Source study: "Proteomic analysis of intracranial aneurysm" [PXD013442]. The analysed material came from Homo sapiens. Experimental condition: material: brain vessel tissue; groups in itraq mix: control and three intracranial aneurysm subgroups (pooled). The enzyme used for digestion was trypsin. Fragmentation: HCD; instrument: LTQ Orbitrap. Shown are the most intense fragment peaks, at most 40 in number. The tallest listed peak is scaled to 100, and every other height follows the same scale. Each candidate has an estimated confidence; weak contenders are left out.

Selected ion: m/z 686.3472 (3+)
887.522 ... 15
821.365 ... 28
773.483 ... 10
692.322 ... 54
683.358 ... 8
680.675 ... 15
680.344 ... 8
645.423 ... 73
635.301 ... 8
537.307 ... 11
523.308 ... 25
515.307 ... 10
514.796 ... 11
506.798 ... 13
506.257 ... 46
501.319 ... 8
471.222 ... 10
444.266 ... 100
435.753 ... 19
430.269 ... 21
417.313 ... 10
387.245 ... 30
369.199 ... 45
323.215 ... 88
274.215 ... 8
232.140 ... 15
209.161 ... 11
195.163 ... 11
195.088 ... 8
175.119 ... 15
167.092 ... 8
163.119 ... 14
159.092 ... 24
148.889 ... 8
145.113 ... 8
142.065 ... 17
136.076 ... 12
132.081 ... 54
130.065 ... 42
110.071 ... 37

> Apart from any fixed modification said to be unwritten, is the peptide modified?
Yes. Modification entry: an iTRAQ 4-plex tag on the N-terminus and an iTRAQ 4-plex tag on K1.

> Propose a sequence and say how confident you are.
[+144.1021]-K[+144.1021]IDQNWYEGEHHGR 0.99

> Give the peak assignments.
175.119: y1 +R, 232.140: y2 +G, 369.199: y3 +H, 506.257: y4 +H, 635.301: y5 +E, 692.322: y6 +G, 821.365: y7 +E, 417.313: b1 +[+144.1021]-K[+144.1021], 209.161: b1²⁺, 645.423: b3 +ID, 323.215: b3²⁺, 773.483: b4 +Q, 387.245: b4²⁺, 887.522: b5 +N, 444.266: b5²⁺, 537.307: b6²⁺ +W, 683.358: b8²⁺ +YE, 435.753: b5-NH3²⁺, 680.344: prec-H2O³⁺, 680.675: prec-NH3³⁺, 167.092: int. HG-CO, 195.088: int. HG, 471.222: int. IDQN, 110.071: H immonium, 136.076: Y immonium, 159.092: W immonium

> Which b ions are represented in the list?
b1, b3, b4, b5, b6 and b8.

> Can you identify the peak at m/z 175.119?
The ion at m/z 175.119 is y1, corresponding to the last residue (R), charge 1+.